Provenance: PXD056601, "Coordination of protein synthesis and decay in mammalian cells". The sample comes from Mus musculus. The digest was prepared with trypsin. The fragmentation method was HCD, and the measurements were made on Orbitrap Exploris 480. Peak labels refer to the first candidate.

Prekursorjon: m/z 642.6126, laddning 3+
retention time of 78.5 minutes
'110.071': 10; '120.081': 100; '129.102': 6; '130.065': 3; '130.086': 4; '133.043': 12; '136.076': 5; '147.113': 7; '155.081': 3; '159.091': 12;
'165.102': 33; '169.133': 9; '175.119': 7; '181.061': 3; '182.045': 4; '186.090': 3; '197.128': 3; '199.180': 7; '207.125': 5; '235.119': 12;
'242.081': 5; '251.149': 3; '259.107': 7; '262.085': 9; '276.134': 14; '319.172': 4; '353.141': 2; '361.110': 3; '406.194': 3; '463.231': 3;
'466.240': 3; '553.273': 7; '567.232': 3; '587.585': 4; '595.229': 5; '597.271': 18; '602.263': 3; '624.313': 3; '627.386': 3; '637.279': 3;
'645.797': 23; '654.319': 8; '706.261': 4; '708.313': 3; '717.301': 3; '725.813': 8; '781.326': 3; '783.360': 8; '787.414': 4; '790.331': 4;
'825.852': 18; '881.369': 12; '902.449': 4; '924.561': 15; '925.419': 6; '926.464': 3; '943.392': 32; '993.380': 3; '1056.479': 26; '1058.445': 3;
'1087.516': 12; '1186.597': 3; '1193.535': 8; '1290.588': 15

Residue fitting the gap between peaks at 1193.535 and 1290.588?
Gap 97.053: proline (P), residue mass 97.053.

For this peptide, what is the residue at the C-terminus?
R, arginine.

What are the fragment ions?
175.119 y1, 319.172 y3, 466.240 y4, 553.273 y5, 654.319 y6, 783.360 y7, 943.392 y8, 1056.479 y9, 1193.535 y10, 597.271 y10²⁺, 1290.588 y11, 645.797 y11²⁺, 725.813 y12²⁺, 790.331 y13²⁺, 825.852 y14²⁺, 276.134 b2, 637.279 y11-NH3²⁺, 717.301 y12-NH3²⁺, 781.326 y13-H2O²⁺, 881.369 y15-NH3²⁺, 259.107 b2-NH3, 207.125 internal PH-CO, 235.119 internal PH, 251.149 internal HL, 110.071 Imm-H, 120.081 Imm-F, 133.043 Imm-C(cam)

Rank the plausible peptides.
{"FQAEC(+57.02)PHLC(+57.02)ETSFSGR": "99%"}